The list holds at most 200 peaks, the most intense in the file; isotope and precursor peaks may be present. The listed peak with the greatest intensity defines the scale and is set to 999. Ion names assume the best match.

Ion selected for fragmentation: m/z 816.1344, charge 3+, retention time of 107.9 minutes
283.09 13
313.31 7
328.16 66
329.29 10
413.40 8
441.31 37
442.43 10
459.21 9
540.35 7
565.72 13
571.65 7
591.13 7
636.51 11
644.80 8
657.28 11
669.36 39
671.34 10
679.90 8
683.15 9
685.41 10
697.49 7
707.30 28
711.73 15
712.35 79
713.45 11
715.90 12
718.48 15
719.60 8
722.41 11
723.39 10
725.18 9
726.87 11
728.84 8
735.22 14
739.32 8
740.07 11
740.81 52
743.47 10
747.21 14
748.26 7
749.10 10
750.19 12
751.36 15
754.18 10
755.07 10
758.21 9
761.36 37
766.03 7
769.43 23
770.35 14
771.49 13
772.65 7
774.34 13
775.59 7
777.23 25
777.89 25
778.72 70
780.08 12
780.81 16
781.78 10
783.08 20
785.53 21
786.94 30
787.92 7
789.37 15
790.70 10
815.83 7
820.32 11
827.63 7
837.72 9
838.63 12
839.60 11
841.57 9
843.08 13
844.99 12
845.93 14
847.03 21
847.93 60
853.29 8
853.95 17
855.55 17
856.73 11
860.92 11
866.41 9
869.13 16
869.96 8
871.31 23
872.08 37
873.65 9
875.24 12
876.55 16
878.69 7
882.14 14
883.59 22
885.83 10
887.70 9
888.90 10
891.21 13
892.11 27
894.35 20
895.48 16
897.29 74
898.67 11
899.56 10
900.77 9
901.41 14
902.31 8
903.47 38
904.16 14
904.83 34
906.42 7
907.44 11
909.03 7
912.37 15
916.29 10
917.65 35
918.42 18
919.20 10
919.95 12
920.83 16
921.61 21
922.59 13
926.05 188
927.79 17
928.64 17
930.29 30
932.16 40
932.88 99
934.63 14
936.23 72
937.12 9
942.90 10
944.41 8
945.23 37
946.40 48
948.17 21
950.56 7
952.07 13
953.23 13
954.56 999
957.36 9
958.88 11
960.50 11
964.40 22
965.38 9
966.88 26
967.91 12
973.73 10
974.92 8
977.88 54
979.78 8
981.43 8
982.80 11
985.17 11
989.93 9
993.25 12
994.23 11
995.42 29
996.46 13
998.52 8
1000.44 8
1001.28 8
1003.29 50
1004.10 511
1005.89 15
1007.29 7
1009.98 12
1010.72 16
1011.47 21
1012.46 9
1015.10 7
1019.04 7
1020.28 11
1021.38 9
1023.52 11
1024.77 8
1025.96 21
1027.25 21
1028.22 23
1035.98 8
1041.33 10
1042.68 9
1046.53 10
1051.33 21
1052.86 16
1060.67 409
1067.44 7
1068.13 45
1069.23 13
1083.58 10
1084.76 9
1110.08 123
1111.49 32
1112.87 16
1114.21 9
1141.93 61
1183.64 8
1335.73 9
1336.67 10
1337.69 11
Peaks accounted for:
m/z 883.59: y7
m/z 1011.47: y8 +Q
m/z 897.29: y15²⁺
m/z 1110.08: y20²⁺
m/z 328.16: b3 +DIV
m/z 441.31: b4 +L
m/z 966.88: b18²⁺
m/z 442.43: b4 iso1
m/z 1012.46: y8 iso1
Suggested sequence: DIVLVGGSTRIPKVQRLVSDFF
How sure: strong
Alternative assignments: none found
Formula: C112H184N30O31
Explained intensity: 7%
Bond coverage: 7 of 21
Source protein: Ribosome-associated molecular chaperone sks2 (sks2, Q10284)
Taxon: Schizosaccharomyces pombe
Measured neutral mass: 2445.381 Da
Residues the ladder does not order: D1-I2, V5-G7, S8-V14, R16-V18, S19-F22

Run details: Taxonomy: Schizosaccharomyces pombe OY26. Sample details: strain: oy26; material: whole cell lysate; extract: in-gel digest with AspN. Digestion of the proteins employed Asp-N. Fragmentation: CID; instrument: LTQ Orbitrap Elite. The fragment scans are low resolution (about ±0.5 m/z).